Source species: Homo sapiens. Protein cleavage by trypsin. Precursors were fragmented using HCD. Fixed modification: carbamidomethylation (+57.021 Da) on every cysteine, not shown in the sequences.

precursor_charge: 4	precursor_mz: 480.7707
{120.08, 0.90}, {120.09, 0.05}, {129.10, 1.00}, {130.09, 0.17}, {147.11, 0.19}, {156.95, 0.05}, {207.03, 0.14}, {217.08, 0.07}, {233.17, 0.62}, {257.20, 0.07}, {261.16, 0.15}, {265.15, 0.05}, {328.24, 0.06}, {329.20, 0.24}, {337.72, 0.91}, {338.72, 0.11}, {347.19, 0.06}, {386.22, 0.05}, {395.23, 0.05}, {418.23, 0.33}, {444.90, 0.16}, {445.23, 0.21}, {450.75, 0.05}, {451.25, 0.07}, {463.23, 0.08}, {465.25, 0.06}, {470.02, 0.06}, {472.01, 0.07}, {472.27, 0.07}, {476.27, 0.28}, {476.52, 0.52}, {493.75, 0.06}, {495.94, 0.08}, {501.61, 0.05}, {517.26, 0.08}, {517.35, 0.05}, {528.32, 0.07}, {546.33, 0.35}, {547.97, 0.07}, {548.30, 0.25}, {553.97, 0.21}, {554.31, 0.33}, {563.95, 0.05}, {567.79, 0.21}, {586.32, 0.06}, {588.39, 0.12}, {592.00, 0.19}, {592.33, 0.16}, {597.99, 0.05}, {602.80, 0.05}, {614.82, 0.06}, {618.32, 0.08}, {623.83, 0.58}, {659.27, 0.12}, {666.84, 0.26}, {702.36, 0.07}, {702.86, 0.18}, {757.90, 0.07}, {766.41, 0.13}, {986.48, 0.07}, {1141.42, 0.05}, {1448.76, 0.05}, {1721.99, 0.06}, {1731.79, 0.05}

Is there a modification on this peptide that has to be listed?
The answer is no.

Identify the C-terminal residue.
That is lysine (K).

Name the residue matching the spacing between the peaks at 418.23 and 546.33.
Difference 128.10, in line with lysine (K) (residue mass 128.09).

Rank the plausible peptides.
1) FLKKAPTTDEDKKAAEK: high, 99%

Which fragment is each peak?
120.08 = Imm-F, 129.10 = y1-H2O, 130.09 = y1-NH3, 147.11 = y1, 217.08 = internal-TD, 233.17 = a2, 257.20 = internal-KK, 261.16 = b2, 265.15 = y5-NH3++, 328.24 = internal-KKA, 329.20 = y6-NH3++, 337.72 = y6++, 347.19 = y3, 395.23 = y7++, 418.23 = y4, 444.90 = y12+++, 445.23 = y12+++ isotope, 450.75 = y8-H2O++, 476.27 = precursor-H2O++++, 476.52 = precursor-H2O++++ isotope, 501.61 = b13+++, 517.26 = y9++, 528.32 = y5-H2O, 546.33 = y5, 553.97 = y15+++, 554.31 = y15+++ isotope, 567.79 = y10++, 588.39 = b5, 614.82 = b11-H2O++, 618.32 = y11++, 623.83 = b11++, 666.84 = y12++, 702.36 = y13++, 757.90 = y14-NH3++, 766.41 = y14++

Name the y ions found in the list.
y1, y3, y4, y5, y6, y7, y9, y10, y11, y12, y13, y14 and y15.

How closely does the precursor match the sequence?
The error is +9.0 ppm, given a calculated m/z of 480.7664.